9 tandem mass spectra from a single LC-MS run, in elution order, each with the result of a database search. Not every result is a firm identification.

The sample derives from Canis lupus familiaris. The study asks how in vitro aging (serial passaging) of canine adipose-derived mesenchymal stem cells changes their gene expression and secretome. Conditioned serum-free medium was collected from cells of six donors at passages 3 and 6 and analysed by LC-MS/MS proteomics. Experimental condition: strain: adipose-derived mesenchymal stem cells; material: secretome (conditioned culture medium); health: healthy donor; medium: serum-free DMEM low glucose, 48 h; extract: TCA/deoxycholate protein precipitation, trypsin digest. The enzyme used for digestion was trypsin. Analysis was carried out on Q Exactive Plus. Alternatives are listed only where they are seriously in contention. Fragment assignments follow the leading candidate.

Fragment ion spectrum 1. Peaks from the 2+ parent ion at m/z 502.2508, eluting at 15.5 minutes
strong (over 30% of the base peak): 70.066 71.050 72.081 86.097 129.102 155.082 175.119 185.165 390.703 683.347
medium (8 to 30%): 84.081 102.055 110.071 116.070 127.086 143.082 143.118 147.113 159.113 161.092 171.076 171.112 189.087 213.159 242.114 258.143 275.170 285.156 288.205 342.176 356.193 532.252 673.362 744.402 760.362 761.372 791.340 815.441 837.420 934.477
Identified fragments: 147.11 y1 +K; 275.17 y2 +Q; 791.34 y6; 213.16 b2 +VL; 129.10 y1-H2O; 258.14 y2-NH3; 185.17 a2; 72.08 V immonium; 84.08 K-NH3 immonium; 86.10 L/I immonium; 102.06 E immonium
Interpretation: VLEEEEQK, very low

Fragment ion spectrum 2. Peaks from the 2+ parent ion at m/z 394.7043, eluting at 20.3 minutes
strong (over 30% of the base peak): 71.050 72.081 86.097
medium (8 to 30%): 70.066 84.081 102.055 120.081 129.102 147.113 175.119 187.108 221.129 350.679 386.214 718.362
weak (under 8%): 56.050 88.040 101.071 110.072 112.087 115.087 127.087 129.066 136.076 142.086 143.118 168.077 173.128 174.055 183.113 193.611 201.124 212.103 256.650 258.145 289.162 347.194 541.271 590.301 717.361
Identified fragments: 175.12 y1 +R; 590.30 y5; 70.07 P immonium; 88.04 D immonium; 112.09 R-NH3 immonium
Interpretation: TPGSRDR, very low

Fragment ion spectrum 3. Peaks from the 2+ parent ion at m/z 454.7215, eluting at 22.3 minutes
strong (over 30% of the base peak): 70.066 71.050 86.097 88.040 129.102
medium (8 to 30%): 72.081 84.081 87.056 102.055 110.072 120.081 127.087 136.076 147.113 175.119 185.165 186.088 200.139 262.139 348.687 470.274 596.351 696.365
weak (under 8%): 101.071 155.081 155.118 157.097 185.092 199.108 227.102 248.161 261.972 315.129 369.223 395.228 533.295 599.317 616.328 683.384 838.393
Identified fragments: none
Interpretation: not identified

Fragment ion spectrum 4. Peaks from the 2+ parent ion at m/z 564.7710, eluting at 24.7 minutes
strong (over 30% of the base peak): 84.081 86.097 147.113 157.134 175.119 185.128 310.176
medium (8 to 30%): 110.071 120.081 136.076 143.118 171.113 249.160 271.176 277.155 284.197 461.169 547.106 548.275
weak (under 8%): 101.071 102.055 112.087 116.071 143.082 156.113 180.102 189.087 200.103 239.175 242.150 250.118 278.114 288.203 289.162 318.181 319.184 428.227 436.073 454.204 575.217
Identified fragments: none
Interpretation: no confident match

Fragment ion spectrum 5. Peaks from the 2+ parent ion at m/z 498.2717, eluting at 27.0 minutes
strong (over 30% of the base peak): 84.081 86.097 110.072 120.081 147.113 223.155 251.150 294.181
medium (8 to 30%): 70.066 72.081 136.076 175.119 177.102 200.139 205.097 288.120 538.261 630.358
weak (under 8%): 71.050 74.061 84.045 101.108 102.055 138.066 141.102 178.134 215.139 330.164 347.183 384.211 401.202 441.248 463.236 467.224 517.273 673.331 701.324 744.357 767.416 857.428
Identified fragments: none
Interpretation: unassigned

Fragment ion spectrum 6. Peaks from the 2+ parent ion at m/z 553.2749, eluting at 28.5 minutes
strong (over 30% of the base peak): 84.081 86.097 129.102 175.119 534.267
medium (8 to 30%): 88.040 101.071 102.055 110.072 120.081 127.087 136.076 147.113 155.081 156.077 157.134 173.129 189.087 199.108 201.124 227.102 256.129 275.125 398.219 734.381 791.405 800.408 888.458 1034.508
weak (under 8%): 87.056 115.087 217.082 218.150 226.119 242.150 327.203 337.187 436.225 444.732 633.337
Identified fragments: none
Interpretation: unassigned

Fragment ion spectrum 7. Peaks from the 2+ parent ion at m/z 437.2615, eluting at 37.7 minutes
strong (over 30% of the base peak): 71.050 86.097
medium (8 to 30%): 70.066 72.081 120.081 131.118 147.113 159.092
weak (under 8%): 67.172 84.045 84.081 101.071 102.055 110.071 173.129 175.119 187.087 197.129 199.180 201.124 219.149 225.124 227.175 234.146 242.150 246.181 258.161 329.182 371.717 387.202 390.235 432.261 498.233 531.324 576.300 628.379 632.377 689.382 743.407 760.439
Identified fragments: 147.11 y1 +K; 246.18 y2 +V; 432.26 y3 +W; 632.38 y5 +SL; 760.44 y6 +Q; 242.15 b2 +LQ; 329.18 b3 +S; 743.41 y6-NH3; 371.72 y6-H2O++; 225.12 b2-NH3; 173.13 int. SL-CO; 201.12 int. SL; 387.20 int. SLW; 72.08 V immonium; 84.05 Q-NH3 immonium; 84.08 K-NH3 immonium; 86.10 L/I immonium; 101.07 Q immonium; 159.09 W immonium
Interpretation: LQSLWVK, fairly high
Modified residues: none
Source protein: Ribonuclease/angiogenin inhibitor 1 (RNH1, A0A8C0TL53)
Taxon: Canis lupus
Order not fixed by the main ion series: none

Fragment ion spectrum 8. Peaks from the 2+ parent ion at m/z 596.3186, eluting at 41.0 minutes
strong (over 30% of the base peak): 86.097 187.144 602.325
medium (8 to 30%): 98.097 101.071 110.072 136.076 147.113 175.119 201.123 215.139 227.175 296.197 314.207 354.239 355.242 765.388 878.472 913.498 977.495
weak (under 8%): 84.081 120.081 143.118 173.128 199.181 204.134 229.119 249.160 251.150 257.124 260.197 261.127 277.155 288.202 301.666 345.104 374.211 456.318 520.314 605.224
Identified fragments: none
Interpretation: no reliable match

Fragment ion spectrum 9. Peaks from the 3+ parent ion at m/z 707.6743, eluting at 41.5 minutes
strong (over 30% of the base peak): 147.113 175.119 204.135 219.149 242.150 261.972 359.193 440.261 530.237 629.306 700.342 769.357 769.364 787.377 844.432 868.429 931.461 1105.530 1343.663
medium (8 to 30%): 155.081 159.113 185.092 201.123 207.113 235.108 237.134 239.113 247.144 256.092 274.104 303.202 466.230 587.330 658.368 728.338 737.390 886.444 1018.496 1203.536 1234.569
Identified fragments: none
Interpretation: unidentified